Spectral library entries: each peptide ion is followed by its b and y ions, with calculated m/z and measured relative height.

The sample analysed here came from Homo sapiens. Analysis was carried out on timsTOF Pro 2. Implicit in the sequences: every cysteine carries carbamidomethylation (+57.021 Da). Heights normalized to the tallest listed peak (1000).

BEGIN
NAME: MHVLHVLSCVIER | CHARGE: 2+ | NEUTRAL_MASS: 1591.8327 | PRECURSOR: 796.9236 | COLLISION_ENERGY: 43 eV
|Peak|Ion m/z|INTENSITY|Annotation|
|---:|---:|---:|---:|
|1|304.16|720|y2|
|2|368.18|1000|b3|
|3|481.26|667|b4|
|4|516.31|543|y4|
|5|618.32|118|b5|
|6|717.39|731|b6|
|7|763.38|473|y6|
|8|830.47|285|b7|
|9|876.46|581|y7|
|10|975.53|172|y8|
|11|1112.59|441|y9|
|12|1225.67|731|y10|
|13|1289.69|247|b11|
|14|1324.74|328|y11|
END

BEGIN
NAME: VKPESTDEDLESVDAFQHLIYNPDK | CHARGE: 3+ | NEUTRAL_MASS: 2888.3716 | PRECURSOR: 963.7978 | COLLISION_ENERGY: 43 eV
|Peak|Ion m/z|INTENSITY|Annotation|
|---:|---:|---:|---:|
|1|359.19|730|y3|
|2|473.24|592|y4|
|3|541.30|328|b5|
|4|564.30|724|y9(2+)|
|5|636.30|811|y5|
|6|673.35|523|y11(2+)|
|7|730.86|811|y12(2+)|
|8|749.38|241|y6|
|9|757.37|466|b7|
|10|772.85|1000|b14(2+)|
|11|823.91|540|y14(2+)|
|12|862.47|259|y7|
|13|888.43|52|y15(2+)|
|14|999.53|414|y8|
|15|1001.44|281|b9|
|16|1071.01|937|b19(2+)|
|17|1124.52|908|y19(2+)|
|18|1127.55|425|b20(2+)|
|19|1127.58|207|y9|
|20|1218.56|489|y21(2+)|
|21|1330.60|63|b12|
|22|1331.61|592|y23(2+)|
|23|1345.69|396|y11|
END

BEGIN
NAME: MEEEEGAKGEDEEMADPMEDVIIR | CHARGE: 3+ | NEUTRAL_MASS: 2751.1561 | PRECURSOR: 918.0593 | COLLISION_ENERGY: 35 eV
|Peak|Ion m/z|INTENSITY|Annotation|
|---:|---:|---:|---:|
|1|390.13|397|b3|
|2|401.29|205|y3|
|3|486.76|1000|y8(2+)|
|4|519.18|294|b4|
|5|544.28|565|y9(2+)|
|6|579.79|394|y10(2+)|
|7|615.38|271|y5|
|8|645.32|582|y11(2+)|
|9|648.22|161|b5|
|10|667.76|404|b12(2+)|
|11|705.24|343|b6|
|12|732.28|380|b13(2+)|
|13|744.43|96|y6|
|14|776.28|281|b7|
|15|797.80|346|b14(2+)|
|16|833.32|301|b15(2+)|
|17|875.47|240|y7|
|18|890.83|544|b16(2+)|
|19|896.39|414|y15(2+)|
|20|904.37|236|b8|
|21|939.36|226|b17(2+)|
|22|961.39|212|b9|
|23|972.52|562|y8|
|24|988.95|387|y17(2+)|
|25|1052.98|271|y19(2+)|
|26|1087.55|308|y9|
|27|1126.91|38|b20(2+)|
|28|1158.58|616|y10|
|29|1246.54|281|y22(2+)|
|30|1289.62|260|y11|
|31|1463.55|86|b13|
|32|1665.63|140|b15|
END

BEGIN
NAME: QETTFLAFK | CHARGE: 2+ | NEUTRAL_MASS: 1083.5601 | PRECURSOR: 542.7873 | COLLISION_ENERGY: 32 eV
|Peak|Ion m/z|INTENSITY|Annotation|
|---:|---:|---:|---:|
|1|294.18|953|y2|
|2|365.22|750|y3|
|3|478.30|781|y4|
|4|625.37|1000|y5|
|5|726.42|586|y6|
|6|827.47|523|y7|
|7|956.51|547|y8|
END

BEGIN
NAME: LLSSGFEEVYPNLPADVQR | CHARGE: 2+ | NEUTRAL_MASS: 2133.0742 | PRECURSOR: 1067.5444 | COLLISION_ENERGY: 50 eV
|Peak|Ion m/z|INTENSITY|Annotation|
|---:|---:|---:|---:|
|1|303.18|293|y2|
|2|314.21|350|b3|
|3|402.25|178|y3|
|4|458.26|117|b5|
|5|685.36|1000|y6|
|6|734.37|135|b7|
|7|798.45|161|y7|
|8|863.41|196|b8|
|9|912.49|269|y8|
|10|962.48|159|b9|
|11|1009.54|711|y9|
|12|1125.55|49|b10|
|13|1172.61|418|y10|
|14|1400.72|156|y12|
|15|1449.73|95|b13|
END

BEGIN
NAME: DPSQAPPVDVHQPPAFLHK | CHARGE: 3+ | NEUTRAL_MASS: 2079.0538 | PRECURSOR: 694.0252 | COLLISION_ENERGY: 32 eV
|Peak|Ion m/z|INTENSITY|Annotation|
|---:|---:|---:|---:|
|1|499.21|357|b5|
|2|537.80|311|y9(2+)|
|3|587.33|561|y10(2+)|
|4|693.32|495|b7|
|5|694.38|444|y12(2+)|
|6|712.41|224|y6|
|7|791.43|1000|y14(2+)|
|8|809.47|301|y7|
|9|842.41|556|b16(2+)|
|10|934.49|638|y17(2+)|
|11|937.53|46|y8|
END

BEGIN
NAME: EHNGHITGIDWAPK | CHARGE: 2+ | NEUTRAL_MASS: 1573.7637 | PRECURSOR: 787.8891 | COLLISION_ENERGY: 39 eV
|Peak|Ion m/z|INTENSITY|Annotation|
|---:|---:|---:|---:|
|1|381.15|478|b3|
|2|501.28|378|y4|
|3|575.23|313|b5|
|4|688.32|409|b6|
|5|786.41|226|y7|
|6|789.36|1000|b7|
|7|887.46|235|y8|
|8|959.47|257|b9|
|9|1074.50|226|b10|
|10|1260.58|378|b11|
|11|1331.61|191|b12|
END

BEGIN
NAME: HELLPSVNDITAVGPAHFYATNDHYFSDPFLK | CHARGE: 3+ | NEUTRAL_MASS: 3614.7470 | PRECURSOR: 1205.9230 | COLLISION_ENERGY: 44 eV
|Peak|Ion m/z|INTENSITY|Annotation|
|---:|---:|---:|---:|
|1|267.11|326|b2|
|2|380.19|860|b3|
|3|407.27|1000|y3|
|4|493.28|390|b4|
|5|504.32|500|y4|
|6|1001.46|471|y16(2+)|
|7|1016.51|552|y8|
|8|1114.02|918|y19(2+)|
|9|1153.57|453|y9|
|10|1300.63|610|b24(2+)|
|11|1389.74|262|b13|
|12|1470.20|360|y26(2+)|
|13|1513.72|238|y27(2+)|
|14|1562.25|267|y28(2+)|
END

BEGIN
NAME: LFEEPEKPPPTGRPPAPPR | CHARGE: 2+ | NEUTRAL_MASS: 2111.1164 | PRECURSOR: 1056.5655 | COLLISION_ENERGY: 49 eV
|Peak|Ion m/z|INTENSITY|Annotation|
|---:|---:|---:|---:|
|1|537.31|1000|y5|
|2|634.37|656|y6|
|3|970.49|352|b8|
|4|1067.54|578|b9|
|5|1142.64|422|y11|
END

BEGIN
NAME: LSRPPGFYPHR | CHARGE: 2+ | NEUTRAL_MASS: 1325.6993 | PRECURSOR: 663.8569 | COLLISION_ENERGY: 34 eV
|Peak|Ion m/z|INTENSITY|Annotation|
|---:|---:|---:|---:|
|1|357.22|733|b3|
|2|572.29|492|y4|
|3|873.44|608|y7|
|4|918.48|1000|b8|
|5|970.49|700|y8|
|6|1015.54|450|b9|
|7|1152.59|292|b10|
END

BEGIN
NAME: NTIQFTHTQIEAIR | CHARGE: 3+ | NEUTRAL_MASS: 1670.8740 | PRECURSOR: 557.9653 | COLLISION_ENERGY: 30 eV
|Peak|Ion m/z|INTENSITY|Annotation|
|---:|---:|---:|---:|
|1|488.28|1000|y4|
|2|536.26|70|b9(2+)|
|3|601.37|992|y5|
|4|672.36|775|y11(2+)|
|5|728.90|364|y12(2+)|
|6|729.43|364|y6|
|7|779.42|930|y13(2+)|
|8|830.47|520|y7|
|9|967.53|597|y8|
|10|1068.58|450|y9|
|11|1343.71|240|y11|
END

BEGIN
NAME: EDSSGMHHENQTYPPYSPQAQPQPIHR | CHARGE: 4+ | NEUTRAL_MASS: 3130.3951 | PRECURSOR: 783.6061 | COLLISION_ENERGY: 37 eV
|Peak|Ion m/z|INTENSITY|Annotation|
|---:|---:|---:|---:|
|1|312.18|545|y2|
|2|522.31|427|y4|
|3|586.32|370|y10(2+)|
|4|744.26|498|b7|
|5|747.43|616|y6|
|6|758.79|592|b13(2+)|
|7|759.89|398|y13(2+)|
|8|807.32|758|b14(2+)|
|9|808.42|327|y14(2+)|
|10|875.48|194|y7|
|11|937.38|1000|b16(2+)|
|12|946.52|498|y8|
|13|980.89|493|b17(2+)|
|14|1128.97|521|b20(2+)|
|15|1171.63|464|y10|
|16|1516.58|270|b13|
END

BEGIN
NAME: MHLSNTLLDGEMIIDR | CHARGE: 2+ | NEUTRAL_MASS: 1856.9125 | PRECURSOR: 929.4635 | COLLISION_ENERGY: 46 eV
|Peak|Ion m/z|INTENSITY|Annotation|
|---:|---:|---:|---:|
|1|269.11|427|b2|
|2|382.19|802|b3|
|3|403.23|375|y3|
|4|647.35|267|y5|
|5|684.31|1000|b6|
|6|797.40|332|b7|
|7|833.42|556|y7|
|8|910.48|578|b8|
|9|948.45|297|y8|
|10|1025.51|267|b9|
|11|1061.53|396|y9|
|12|1082.53|125|b10|
|13|1174.61|194|y10|
|14|1275.66|345|y11|
|15|1389.70|284|y12|
|16|1476.74|379|y13|
END

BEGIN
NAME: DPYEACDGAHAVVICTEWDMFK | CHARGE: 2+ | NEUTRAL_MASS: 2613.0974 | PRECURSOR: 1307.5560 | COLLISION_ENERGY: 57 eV
|Peak|Ion m/z|INTENSITY|Annotation|
|---:|---:|---:|---:|
|1|376.15|927|b3|
|2|726.33|823|y5|
|3|736.26|656|b6|
|4|1116.41|1000|b10|
|5|1229.53|542|y9|
|6|1286.51|990|b12|
|7|1328.60|854|y10|
END